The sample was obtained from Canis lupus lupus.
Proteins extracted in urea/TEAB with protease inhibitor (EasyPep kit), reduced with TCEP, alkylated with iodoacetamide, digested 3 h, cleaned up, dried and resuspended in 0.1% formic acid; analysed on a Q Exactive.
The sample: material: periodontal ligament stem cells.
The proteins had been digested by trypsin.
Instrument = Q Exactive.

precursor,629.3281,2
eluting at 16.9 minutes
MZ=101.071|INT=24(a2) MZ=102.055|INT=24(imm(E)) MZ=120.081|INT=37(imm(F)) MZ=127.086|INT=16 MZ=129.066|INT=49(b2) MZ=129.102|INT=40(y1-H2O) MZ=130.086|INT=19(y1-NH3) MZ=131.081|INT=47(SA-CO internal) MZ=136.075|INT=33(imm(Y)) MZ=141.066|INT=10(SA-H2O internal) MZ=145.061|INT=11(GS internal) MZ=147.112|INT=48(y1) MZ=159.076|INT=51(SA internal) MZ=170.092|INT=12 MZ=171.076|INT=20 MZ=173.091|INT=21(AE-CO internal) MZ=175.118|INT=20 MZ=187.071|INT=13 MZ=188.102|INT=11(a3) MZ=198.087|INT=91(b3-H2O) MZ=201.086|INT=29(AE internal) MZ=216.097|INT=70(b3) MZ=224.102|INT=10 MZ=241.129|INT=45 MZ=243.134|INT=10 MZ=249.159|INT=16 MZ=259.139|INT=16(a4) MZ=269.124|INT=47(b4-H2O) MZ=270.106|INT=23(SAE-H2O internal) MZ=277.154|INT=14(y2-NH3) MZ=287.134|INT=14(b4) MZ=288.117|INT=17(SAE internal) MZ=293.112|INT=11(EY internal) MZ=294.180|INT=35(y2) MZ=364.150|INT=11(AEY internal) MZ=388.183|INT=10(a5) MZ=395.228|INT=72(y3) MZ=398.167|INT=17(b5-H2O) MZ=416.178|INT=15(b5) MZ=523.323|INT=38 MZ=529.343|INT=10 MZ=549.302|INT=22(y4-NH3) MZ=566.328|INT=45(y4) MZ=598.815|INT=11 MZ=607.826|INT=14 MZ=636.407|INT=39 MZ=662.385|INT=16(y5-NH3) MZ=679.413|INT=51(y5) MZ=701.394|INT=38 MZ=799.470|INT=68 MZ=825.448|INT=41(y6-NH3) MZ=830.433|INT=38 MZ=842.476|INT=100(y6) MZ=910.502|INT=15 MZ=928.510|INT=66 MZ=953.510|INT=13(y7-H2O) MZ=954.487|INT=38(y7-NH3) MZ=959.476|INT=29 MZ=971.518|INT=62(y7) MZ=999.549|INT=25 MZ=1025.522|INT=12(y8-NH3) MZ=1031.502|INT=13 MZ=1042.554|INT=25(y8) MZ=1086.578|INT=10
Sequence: AGSAEYLK[Carbamyl]TFK
Reliability: 0.90
Modifications: carbamylation on K8
Molecular formula: C57H88N14O18
Calculated mass: 1256.6401 Da
Mass error: +1.2 ppm
Intensity explained: 70%
Bonds covered: 9 of 10
Precursor neutral mass: 1256.642 Da